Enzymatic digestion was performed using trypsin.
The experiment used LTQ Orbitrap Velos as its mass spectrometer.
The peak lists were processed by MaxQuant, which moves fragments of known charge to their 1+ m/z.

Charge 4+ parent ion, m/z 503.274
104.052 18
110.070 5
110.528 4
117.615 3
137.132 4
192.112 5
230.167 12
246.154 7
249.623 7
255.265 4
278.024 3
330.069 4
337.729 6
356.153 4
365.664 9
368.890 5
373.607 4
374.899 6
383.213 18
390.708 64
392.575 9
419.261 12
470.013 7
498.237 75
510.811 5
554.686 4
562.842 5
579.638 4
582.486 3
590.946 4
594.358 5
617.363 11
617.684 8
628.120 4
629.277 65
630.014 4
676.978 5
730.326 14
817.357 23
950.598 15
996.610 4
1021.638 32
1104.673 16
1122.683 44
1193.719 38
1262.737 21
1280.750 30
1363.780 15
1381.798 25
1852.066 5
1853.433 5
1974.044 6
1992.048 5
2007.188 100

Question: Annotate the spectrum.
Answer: 246.154 y(2), 383.213 y(3), 192.112 y(3) 2+, 498.237 y(4), 249.623 y(4) 2+, 629.277 y(5), 730.326 y(6), 365.664 y(6) 2+, 817.357 y(7), 337.729 b(2) 2+, 419.261 b(3) 2+, 950.598 b(4), 1021.638 b(5), 1122.683 b(6), 1193.719 b(7), 1280.750 b(8), 1381.798 b(9), 1104.673 b(6)-H2O, 1262.737 b(8)-H2O, 1363.780 b(9)-H2O, 104.052 M immonium, 110.070 H immonium, 230.167 whole tag

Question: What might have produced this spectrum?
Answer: [+229.1629]-SK[+229.1629]YLATASTMDHAR - 0.90

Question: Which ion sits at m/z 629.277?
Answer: Ion: y(5). m/z: 629.277. Corresponds to the last 5 residues (MDHAR), charge 1+.

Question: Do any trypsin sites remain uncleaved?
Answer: The chain stayed uncut after K2, which makes 1.

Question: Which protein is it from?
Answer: Myelin basic protein (Mbp, P04370), residues 144 to 157.

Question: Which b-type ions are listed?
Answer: b2, b3, b4, b5, b6, b7, b8 and b9.